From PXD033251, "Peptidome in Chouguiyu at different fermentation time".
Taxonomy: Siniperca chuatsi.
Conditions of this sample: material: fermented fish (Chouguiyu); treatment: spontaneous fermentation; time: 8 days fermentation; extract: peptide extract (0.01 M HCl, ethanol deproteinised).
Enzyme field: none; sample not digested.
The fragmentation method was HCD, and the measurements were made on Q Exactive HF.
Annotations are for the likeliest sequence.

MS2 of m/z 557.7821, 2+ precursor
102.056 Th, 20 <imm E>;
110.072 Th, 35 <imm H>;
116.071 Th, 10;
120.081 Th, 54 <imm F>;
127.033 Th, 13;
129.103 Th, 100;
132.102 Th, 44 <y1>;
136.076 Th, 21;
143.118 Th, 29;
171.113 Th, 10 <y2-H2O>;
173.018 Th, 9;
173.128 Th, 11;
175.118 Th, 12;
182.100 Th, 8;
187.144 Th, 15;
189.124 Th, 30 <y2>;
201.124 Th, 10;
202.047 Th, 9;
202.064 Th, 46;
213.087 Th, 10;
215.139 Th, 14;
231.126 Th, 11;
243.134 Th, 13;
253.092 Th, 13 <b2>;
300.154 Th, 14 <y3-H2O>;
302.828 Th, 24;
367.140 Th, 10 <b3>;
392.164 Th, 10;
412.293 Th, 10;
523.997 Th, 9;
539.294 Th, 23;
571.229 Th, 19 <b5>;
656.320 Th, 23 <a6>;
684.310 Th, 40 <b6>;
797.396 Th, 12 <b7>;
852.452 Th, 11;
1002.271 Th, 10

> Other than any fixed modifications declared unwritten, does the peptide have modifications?
No, nothing to report.

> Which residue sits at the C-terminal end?
Leucine or isoleucine, symbol L/I.

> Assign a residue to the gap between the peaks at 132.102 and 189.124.
Between the peaks lies a gap of 57.022, matching glycine (G), for which the residue mass is 57.021.

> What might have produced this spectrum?
HDNFGIIEGL (0.99)

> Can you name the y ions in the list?
y1 and y2.